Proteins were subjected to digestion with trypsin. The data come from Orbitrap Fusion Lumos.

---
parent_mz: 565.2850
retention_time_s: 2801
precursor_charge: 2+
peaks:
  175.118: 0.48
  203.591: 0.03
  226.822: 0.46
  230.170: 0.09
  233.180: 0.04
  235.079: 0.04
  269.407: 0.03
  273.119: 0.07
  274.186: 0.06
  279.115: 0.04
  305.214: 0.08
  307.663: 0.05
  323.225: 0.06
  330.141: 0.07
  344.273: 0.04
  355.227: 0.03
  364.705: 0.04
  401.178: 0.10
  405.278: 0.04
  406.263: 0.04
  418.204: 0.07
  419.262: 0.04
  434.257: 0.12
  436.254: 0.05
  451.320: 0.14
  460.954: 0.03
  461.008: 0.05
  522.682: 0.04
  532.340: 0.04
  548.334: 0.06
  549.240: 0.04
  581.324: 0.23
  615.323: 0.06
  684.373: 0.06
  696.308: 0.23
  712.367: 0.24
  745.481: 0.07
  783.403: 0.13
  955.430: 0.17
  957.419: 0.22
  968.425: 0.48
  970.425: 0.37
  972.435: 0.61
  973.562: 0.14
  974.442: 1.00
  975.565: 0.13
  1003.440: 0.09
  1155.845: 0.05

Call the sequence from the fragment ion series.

Precursor: m/z 565.2850; charge: 2+; neutral mass: 1128.555 Da.

y series, reading in from the C-terminus, initial value water plus a proton (19.018):
y1 175.118: +156.100 = R
y? 418.204: +243.086 = maybe D + Q, or E + N, or G + W; order not shown
y? 549.240: +131.036 = M
y? 696.308: +147.068 = F
What remains between the final y ion and the whole peptide (MH+)? 433.25 = E with the terminal +304.21

b series, reading in from the N-terminus, initial value a proton (1.007):
b1 434.257: +433.250 = E with the terminal +304.21
b2 581.324: +147.067 = F
b3 712.367: +131.043 = M
b4 783.403: +71.036 = A
Beyond the last b ion, up to the whole peptide (MH+, less water): 328.15 = residues not identified by this step

Given the precursor mass, the b ion at 783.403 and the y ion at 175.118 break bonds that are 172.05 apart: maybe D + G; order not shown

These singly charged ions give only part of the sequence: [+304.2071]-EFMA{172.05}R.

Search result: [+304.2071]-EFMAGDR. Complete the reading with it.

Gap 172.05 -> GD (172.048)
Total: 1128.556 Da calculated, 1128.555 Da from the precursor.

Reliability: 98%
Peak identities:
y1: 175.12
b3: 712.37
b2: 581.32
y6: 696.31
b4: 783.40
b1: 434.26
y4-NH3: 401.18
tag ion: 305.21
y3-NH3: 330.14
y2-NH3: 273.12
y4: 418.20
a3: 684.37
a1: 406.26
y5: 549.24